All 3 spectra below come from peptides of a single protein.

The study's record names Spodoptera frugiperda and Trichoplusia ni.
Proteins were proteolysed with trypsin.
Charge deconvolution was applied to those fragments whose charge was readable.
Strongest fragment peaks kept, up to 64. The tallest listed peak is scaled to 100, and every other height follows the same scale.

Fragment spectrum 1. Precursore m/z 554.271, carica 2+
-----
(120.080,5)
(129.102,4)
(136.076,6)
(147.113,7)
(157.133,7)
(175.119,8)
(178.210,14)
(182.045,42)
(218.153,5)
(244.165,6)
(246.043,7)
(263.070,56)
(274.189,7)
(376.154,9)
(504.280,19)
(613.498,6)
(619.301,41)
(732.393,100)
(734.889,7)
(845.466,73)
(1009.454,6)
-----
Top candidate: DM[Oxidation]ILDTEVR
Confidence: 99%
Ions assigned: 175.119 is y1+ | 274.189 is y2+ | 504.280 is y4+ | 619.301 is y5+ | 732.393 is y6+ | 845.466 is y7+ | 263.070 is b2+ | 376.154 is b3+

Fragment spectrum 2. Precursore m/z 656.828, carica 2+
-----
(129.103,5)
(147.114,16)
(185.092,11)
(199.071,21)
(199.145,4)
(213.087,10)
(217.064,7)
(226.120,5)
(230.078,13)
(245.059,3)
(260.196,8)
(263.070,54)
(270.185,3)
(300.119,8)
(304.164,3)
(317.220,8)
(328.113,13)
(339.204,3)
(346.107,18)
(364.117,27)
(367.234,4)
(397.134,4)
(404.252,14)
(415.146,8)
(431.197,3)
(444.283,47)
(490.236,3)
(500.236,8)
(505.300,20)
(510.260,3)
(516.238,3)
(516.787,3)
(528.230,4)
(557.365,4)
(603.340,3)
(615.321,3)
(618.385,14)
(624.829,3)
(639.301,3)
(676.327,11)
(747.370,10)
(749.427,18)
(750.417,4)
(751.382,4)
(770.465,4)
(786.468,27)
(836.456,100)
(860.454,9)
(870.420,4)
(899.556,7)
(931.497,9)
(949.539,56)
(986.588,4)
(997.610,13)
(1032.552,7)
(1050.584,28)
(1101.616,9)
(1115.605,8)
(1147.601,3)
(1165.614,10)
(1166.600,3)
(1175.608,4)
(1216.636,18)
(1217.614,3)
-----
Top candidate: M[Oxidation]DTLSMLTSGIK
Confidence: 99%
Ions assigned: 147.114 is y1+ | 260.196 is y2+ | 317.220 is y3+ | 404.252 is y4+ | 505.300 is y5+ | 618.385 is y6+ | 749.427 is y7+ | 836.456 is y8+ | 949.539 is y9+ | 1050.584 is y10+ | 1165.614 is y11+ | 263.070 is b2+ | 364.117 is b3+ | 129.103 is y1-H2O+ | 516.787 is y10-H2O++ | 1147.601 is y11-H2O+ | 199.071 is b2-CH4SO+ | 245.059 is b2-H2O+ | 300.119 is b3-CH4SO+ | 346.107 is b3-H2O+ | 500.236 is b5-CH4SO+ | 624.829 is parent-CH4SO++

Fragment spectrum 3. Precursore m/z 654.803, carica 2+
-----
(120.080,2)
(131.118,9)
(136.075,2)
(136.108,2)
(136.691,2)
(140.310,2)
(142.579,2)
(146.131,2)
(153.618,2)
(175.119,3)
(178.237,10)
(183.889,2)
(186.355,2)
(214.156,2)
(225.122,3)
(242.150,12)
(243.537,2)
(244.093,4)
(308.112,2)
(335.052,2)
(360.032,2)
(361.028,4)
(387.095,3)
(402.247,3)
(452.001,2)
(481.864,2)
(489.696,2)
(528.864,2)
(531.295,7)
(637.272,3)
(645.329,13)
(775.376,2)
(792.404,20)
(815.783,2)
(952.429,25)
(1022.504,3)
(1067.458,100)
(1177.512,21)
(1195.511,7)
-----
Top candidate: IQDC[Carbamidomethyl]FNENLR
Confidence: 99%
Ions assigned: 175.119 is y1+ | 402.247 is y3+ | 531.295 is y4+ | 645.329 is y5+ | 792.404 is y6+ | 952.429 is y7+ | 1067.458 is y8+ | 1195.511 is y9+ | 242.150 is b2+ | 775.376 is y6-NH3+ | 1177.512 is y9-H2O+ | 225.122 is b2-NH3+ | 214.156 is a2+ | 244.093 is internal QD | 120.080 is immonium F

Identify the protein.
polyribonucleotide nucleotidyltransferase (LOC113504870, A0A7E5WSM3, Trichoplusia ni).

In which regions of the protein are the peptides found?
IQDCFNENLR (319-328), DMILDTEVR (333-341), MDTLSMLTSGIK (391-402).

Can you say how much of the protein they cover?
They cover 31 of 752 residues (4%).